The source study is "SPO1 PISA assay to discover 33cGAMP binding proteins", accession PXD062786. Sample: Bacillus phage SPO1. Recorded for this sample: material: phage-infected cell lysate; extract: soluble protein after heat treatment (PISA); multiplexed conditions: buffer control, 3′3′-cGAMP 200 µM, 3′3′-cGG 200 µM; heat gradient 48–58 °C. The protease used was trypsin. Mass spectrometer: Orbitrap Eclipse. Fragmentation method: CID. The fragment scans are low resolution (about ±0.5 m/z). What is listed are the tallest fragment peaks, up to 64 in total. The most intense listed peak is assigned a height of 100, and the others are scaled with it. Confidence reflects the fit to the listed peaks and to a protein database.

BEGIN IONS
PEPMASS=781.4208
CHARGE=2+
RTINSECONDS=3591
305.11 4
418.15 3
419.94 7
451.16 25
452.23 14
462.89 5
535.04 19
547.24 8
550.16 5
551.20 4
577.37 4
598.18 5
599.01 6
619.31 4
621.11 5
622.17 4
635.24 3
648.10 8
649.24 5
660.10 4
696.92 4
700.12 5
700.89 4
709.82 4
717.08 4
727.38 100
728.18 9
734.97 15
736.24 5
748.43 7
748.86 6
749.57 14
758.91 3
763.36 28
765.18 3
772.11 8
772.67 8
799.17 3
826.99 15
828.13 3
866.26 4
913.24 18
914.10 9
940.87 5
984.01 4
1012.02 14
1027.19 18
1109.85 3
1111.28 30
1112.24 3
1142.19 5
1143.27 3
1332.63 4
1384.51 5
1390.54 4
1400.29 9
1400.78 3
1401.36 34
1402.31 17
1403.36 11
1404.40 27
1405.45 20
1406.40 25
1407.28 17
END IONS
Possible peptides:
#1 [+304.2071]-DDYENAVK[+304.2071] | very high, 99%
Molecular formula: C56[13C]14H110N12[15N]4O23; Mass error: -0.7 ppm; Intensity explained: 27%; Cleavages seen: 6 of 7; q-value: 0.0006; Precursor neutral mass: 1560.827 Da; Order taken from the database: Y3-E4
Fragment ions: 419.94 (b1), 451.16 (y1), 535.04 (b2), 550.16 (y2), 621.11 (y3), 717.08 (y4-H2O), 734.97 (y4), 772.11 (prec-H2O^2), 826.99 (b4), 828.13 (b4 iso1), 1012.02 (b6), 1027.19 (y6), 1111.28 (b7), 1112.24 (b7 iso1), 1142.19 (y7), 1143.27 (y7 iso1)